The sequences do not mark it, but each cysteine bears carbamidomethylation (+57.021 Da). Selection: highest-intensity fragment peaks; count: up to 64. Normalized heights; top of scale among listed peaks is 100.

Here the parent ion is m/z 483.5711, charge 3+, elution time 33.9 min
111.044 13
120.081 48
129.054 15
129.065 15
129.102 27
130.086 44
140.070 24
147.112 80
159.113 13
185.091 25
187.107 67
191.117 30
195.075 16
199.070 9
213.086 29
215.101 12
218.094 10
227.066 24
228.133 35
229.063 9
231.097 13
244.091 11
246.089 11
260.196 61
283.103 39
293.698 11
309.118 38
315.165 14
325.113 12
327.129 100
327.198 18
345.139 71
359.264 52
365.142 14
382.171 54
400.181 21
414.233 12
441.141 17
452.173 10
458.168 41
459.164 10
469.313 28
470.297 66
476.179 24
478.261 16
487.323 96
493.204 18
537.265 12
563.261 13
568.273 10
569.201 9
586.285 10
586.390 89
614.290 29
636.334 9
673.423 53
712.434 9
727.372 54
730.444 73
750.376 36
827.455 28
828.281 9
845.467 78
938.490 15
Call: ETNMQDGSVQVIK (0.99)
Mods: none
Elemental formula: C59H101N17O23S
Calculated monoisotopic mass: 1447.6977 Da
Explained intensity: 64%
Bonds covered: 11 of 12
Source protein: Protein kintoun (DNAAF2, Q9NVR5)
Organism: Homo sapiens
Precursor neutral mass: 1447.691 Da
Fragment assignments:
y1-H2O: 129.102
y1-NH3: 130.086
y1: 147.112
internal SV-CO: 159.113
internal SV: 187.107
b2-H2O: 213.086
internal NM-CO: 218.094
internal VQ: 228.133
b2: 231.097
internal QD: 244.091
internal NM: 246.089
y2: 260.196
y5++: 293.698
internal SVQ: 315.165
b3-H2O: 327.129
b3: 345.139
y3: 359.264
y8-H2O++: 414.233
b4-H2O: 458.168
y4-H2O: 469.313
y4-NH3: 470.297
b4: 476.179
y9-H2O++: 478.261
y4: 487.323
y5: 586.390
y6: 673.423
y7-H2O: 712.434
y7: 730.444
y8-H2O: 827.455
y8: 845.467

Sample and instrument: The biological material was derived from Homo sapiens. Proteolysis: trypsin. Frag. method: HCD.